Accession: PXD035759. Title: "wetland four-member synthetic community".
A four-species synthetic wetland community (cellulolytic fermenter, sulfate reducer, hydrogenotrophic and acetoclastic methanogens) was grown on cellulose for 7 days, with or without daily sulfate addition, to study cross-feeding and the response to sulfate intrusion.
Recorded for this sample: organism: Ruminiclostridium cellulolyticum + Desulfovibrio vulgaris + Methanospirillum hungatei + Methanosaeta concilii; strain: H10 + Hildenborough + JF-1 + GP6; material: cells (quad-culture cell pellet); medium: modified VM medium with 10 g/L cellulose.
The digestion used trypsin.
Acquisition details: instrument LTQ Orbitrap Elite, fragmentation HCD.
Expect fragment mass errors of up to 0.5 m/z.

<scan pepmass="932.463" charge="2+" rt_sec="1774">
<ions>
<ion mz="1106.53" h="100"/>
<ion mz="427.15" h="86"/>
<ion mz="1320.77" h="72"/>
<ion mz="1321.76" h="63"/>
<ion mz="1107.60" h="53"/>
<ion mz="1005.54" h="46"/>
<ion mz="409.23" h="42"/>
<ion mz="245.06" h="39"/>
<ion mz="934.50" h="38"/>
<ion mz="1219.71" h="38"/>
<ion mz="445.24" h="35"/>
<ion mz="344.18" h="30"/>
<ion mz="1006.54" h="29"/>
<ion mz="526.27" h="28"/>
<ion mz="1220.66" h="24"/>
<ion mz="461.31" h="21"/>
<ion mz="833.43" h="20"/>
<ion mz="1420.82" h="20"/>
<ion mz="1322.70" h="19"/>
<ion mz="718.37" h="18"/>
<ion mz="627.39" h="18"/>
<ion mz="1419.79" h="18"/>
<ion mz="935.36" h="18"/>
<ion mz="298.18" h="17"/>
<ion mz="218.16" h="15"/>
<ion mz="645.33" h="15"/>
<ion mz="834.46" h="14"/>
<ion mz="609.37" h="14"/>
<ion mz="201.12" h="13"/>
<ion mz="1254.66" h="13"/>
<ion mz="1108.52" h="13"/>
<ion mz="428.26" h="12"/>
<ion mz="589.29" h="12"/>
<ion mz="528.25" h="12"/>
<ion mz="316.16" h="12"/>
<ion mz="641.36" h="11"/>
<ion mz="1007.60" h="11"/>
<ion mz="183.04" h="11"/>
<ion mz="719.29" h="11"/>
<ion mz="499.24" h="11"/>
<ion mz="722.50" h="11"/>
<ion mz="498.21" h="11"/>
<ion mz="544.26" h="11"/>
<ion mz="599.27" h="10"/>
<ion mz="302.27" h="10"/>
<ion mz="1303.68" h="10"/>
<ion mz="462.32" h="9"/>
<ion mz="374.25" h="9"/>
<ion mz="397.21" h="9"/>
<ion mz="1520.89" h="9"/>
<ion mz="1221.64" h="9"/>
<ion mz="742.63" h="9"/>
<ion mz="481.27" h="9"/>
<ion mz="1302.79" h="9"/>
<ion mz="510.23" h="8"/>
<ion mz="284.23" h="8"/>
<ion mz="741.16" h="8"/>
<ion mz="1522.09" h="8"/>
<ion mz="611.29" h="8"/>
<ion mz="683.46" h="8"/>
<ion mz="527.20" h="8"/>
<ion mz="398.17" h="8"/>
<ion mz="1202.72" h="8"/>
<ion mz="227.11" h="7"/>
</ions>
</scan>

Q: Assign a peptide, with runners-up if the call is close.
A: EDVTVTLTATDEQSGVAK
Match confidence: almost certain

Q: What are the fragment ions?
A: y2-NH3 = 201.12, y2 = 218.16, b2-H2O = 227.11, b2 = 245.06, a3 = 316.16, b3 = 344.18, y4 = 374.25, b4-H2O = 427.15, b4-H2O M+1 = 428.26, b4 = 445.24, y5 = 461.31, b5-H2O = 526.27, b5-H2O M+1 = 527.20, b5 = 544.26, y6 = 589.29, b6-H2O = 627.39, b6 = 645.33, y7 = 718.37, y7 M+1 = 719.29, y8 = 833.43, y8 M+1 = 834.46, y9 = 934.50, y9 M+1 = 935.36, y10 = 1005.54, y10 M+1 = 1006.54, y11 = 1106.53, y11 M+1 = 1107.60, y12-NH3 = 1202.72, y12 = 1219.71, y12 M+1 = 1220.66, y13-NH3 = 1303.68, y13 = 1320.77, y13 M+1 = 1321.76, y14 = 1419.79, y14 M+1 = 1420.82, y15 = 1520.89, y15 M+1 = 1522.09

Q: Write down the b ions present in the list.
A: b2, b3, b4, b5 and b6.

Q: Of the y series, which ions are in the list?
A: y2, y4, y5, y6, y7, y8, y9, y10, y11, y12, y13, y14 and y15.

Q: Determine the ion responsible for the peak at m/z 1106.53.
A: It is y11 at m/z 1106.53: the last 11 residues (TATDEQSGVAK), charge 1+.